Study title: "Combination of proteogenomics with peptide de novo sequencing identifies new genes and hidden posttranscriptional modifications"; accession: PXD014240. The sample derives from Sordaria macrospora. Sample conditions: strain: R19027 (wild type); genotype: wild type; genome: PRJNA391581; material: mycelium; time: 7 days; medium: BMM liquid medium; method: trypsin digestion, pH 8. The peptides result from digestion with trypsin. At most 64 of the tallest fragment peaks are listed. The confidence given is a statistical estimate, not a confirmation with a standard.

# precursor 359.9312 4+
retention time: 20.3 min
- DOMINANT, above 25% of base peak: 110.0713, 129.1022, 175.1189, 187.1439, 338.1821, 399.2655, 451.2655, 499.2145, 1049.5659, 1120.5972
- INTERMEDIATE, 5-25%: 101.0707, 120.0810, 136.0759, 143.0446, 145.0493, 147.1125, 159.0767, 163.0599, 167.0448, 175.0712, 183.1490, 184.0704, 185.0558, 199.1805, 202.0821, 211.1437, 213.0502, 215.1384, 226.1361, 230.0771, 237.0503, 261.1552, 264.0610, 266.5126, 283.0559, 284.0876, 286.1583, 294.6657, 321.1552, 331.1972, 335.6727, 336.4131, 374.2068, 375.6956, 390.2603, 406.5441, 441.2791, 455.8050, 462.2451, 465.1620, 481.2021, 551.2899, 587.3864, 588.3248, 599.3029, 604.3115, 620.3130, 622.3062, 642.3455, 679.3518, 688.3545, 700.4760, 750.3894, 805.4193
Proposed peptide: NDSASRFAHLYR
ID confidence: 99%
Theoretical neutral mass: 1435.6957 Da
Mass error: +0.0 ppm
Cleavages seen: 7 of 11
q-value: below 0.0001
Protein match: Pyruvate kinase (SMACR_04927, A0A8S8ZME6)
Protein positions: 439-450
Order not fixed by the main ion series: N1-D2, S5-A8
Fragment ions: 175.12 y1, 338.18 y2, 451.27 y3, 226.14 y3²⁺, 588.32 y4, 294.67 y4²⁺, 1049.57 y8, 1120.60 y9, 374.21 y9³⁺, 230.08 b2, 321.16 y2-NH3, 213.05 b2-NH3, 202.08 a2, 159.08 int(SA), 462.25 int(ASRF), 110.07 Imm-H, 120.08 Imm-F, 136.08 Imm-Y